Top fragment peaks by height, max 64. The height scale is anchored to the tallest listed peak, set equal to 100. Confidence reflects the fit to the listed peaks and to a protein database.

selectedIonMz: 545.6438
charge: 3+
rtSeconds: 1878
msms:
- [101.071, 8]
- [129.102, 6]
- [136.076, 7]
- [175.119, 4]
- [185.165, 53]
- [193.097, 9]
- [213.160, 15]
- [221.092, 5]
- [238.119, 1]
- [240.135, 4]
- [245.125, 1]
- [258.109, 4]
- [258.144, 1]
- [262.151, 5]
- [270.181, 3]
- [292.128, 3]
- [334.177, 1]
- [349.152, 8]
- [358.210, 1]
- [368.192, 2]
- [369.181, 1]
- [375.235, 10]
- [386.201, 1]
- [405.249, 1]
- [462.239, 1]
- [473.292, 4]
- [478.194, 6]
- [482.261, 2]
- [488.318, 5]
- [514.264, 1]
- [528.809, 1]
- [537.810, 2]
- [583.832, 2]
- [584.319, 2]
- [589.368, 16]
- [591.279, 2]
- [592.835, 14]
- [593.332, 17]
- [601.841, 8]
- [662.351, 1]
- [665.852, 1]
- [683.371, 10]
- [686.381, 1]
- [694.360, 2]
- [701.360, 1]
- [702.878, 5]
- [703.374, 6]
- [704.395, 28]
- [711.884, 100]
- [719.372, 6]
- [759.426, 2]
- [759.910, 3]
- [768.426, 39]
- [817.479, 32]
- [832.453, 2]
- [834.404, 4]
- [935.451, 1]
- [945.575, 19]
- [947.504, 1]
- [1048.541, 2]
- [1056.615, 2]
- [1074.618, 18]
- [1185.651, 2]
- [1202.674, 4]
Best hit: VLGYQEKIDTILSR - 0.99
Modified residues: none; Precursor error: +3.5 ppm; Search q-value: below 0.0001; Protein match: Glycine--tRNA ligase (glyQS, F0RFH7); Observed mass: 1633.910 Da
Fragment assignments:
immonium Q	101.071
immonium Y	136.076
y1	175.119
a2	185.165
internal-GY-CO	193.097
b2	213.160
internal-GY	221.092
internal-EK-H2O	240.135
y2-NH3	245.125
internal-QE	258.109
internal-EK	258.144
y2	262.151
b3	270.181
internal-YQ	292.128
internal-LGY	334.177
internal-GYQ	349.152
y3-NH3	358.210
internal-QEK-H2O	368.192
y3	375.235
internal-QEK	386.201
internal-LGYQ	462.239
y8 2+	473.292
internal-GYQE	478.194
y4	488.318
y9-H2O 2+	528.809
y9 2+	537.810
y5	589.368
y10-H2O 2+	592.835
y10-NH3 2+	593.332
y10 2+	601.841
y11 2+	683.371
y6-H2O	686.381
y12-H2O 2+	702.878
y12-NH3 2+	703.374
y6	704.395
y12 2+	711.884
y13-H2O 2+	759.426
y13-NH3 2+	759.910
y13 2+	768.426
y7	817.479
y8	945.575
y9-H2O	1056.615
y9	1074.618
y10-NH3	1185.651
y10	1202.674

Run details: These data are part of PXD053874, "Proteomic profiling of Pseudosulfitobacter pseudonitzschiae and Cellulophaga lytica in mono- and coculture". Organisms in this study: Cellulophaga lytica and Pseudosulfitobacter pseudonitzschiae. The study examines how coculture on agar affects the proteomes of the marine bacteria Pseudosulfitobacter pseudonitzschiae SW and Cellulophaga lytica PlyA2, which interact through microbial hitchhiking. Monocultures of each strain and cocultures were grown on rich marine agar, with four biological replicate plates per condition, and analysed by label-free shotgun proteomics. Conditions of this sample: material: cells from agar colonies; medium: RMAR agar (1.2% agar). Proteins were subjected to digestion with trypsin. Spectra from Orbitrap Exploris 480, fragmentation method HCD.